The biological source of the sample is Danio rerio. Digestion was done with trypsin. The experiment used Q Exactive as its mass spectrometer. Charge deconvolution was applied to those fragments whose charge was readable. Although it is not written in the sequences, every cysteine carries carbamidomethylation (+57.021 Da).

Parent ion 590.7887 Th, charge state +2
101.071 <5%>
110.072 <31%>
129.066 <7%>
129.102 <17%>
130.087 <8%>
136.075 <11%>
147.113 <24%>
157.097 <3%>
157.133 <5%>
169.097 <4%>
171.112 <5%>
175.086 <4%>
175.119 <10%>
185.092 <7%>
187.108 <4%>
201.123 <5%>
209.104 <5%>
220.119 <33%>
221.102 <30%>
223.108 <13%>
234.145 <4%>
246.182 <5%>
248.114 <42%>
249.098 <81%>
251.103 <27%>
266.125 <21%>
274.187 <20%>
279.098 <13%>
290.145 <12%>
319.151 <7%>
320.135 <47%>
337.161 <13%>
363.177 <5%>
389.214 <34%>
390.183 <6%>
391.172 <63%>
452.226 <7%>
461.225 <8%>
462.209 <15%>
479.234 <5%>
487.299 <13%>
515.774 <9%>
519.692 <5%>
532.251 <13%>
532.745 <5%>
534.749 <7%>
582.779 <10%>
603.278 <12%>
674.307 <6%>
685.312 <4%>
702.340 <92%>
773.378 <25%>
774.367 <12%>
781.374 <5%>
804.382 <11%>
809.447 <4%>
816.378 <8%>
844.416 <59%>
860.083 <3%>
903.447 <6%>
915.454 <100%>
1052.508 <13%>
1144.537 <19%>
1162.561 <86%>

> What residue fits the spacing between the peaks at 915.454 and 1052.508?
The gap comes to 137.054. The residue that fits is histidine (H), residue mass 137.059.

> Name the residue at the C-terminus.
Residue: valine (V).

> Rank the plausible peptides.
QHAAAPTDDRV - 0.99

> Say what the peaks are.
m/z 274.187: y2
m/z 389.214: y3
m/z 702.340: y6
m/z 773.378: y7
m/z 844.416: y8
m/z 915.454: y9
m/z 1052.508: y10
m/z 266.125: b2
m/z 337.161: b3
m/z 479.234: b5
m/z 532.251: b10^2+
m/z 685.312: y6-NH3
m/z 248.114: b2-H2O
m/z 249.098: b2-NH3
m/z 319.151: b3-H2O
m/z 320.135: b3-NH3
m/z 391.172: b4-NH3
m/z 461.225: b5-H2O
m/z 462.209: b5-NH3
m/z 101.071: a1
m/z 169.097: internal-AP
m/z 209.104: internal-HA
m/z 110.072: imm H